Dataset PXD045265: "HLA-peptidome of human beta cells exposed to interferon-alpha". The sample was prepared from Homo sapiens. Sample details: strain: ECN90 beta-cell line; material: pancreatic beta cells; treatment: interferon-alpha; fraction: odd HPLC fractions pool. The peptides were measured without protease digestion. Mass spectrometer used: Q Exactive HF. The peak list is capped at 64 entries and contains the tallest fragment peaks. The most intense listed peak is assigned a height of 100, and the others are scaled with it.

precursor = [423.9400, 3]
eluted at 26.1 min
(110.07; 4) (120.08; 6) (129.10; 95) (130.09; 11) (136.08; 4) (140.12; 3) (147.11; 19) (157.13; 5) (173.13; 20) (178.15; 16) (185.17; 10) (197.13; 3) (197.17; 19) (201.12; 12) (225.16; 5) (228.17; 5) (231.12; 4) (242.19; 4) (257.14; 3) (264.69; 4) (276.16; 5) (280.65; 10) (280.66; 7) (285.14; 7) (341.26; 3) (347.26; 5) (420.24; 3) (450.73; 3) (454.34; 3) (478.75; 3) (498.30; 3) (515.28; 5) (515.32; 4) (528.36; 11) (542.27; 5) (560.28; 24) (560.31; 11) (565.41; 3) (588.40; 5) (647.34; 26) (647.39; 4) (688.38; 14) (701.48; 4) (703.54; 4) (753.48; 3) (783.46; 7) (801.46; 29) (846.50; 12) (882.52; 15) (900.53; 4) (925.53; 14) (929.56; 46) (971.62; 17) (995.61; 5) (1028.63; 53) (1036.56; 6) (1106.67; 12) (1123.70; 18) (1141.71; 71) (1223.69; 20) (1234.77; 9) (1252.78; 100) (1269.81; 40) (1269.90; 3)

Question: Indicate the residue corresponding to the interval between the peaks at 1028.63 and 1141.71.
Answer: The step is 113.08; leucine or isoleucine (L/I) has residue mass 113.08 and matches it.

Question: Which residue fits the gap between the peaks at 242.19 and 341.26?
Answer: The residue matching the gap of 99.07 is valine (V), residue mass 99.07.

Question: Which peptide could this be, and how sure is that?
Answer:
- KIVKLKHFEK, probability 0.99

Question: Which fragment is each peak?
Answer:
- 110.07: immonium H
- 120.08: immonium F
- 129.10: y1-18
- 130.09: y1-17
- 147.11: y1
- 225.16: b2-17
- 242.19: b2
- 276.16: y2
- 280.65: y4^2
- 341.26: b3
- 347.26: b6-17^2
- 454.34: internal IVKL
- 542.27: y4-18
- 560.28: y4
- 565.41: b5-17
- 688.38: y5
- 783.46: y6-18
- 801.46: y6
- 929.56: y7
- 1028.63: y8
- 1106.67: b9-17
- 1123.70: b9
- 1141.71: y9
- 1269.81: precursor

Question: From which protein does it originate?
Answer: Nucleolar protein 58 (NOP58, Q9Y2X3), residues 40 to 49.